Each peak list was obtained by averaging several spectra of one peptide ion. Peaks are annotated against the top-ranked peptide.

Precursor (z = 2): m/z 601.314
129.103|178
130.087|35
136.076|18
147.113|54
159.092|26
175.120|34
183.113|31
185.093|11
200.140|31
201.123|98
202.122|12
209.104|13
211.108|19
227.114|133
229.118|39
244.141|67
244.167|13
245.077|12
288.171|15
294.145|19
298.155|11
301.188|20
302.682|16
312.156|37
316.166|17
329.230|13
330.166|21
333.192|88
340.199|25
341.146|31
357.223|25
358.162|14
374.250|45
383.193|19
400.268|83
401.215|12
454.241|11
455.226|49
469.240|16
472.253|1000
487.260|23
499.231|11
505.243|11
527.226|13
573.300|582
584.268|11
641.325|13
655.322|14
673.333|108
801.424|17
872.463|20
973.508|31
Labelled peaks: y1 +K (147.11); y2 +W (333.19); y4 +GD (505.24); y6 +PA (673.33); y7 +K (801.42); y8 +A (872.46); y9 +T (973.51); y9^2 (487.26); b2 +EV (229.12); b3 +T (330.17); y1-H2O (129.10); y1-NH3 (130.09); y2-NH3 (316.17); y6-H2O (655.32); b2-H2O (211.11); b3-H2O (312.16); b4-H2O (383.19); b7-H2O^2 (340.20); a2 (201.12); internal TAK (301.19); internal PAGD (341.15); internal PAGDW (527.23); Imm-W (159.09); a2 13C (202.12)
Matches: {"EVTAKPAGDWK": "high"}
Chemical formula: C54H84N14O17; Explained intensity: 29%; Backbone bonds with an ion: 7 of 10; Protein: Thiosulfate sulfurtransferase YnjE (ynjE, P78067)

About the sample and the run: The sample comes from Escherichia coli. Fragment ions were generated by HCD.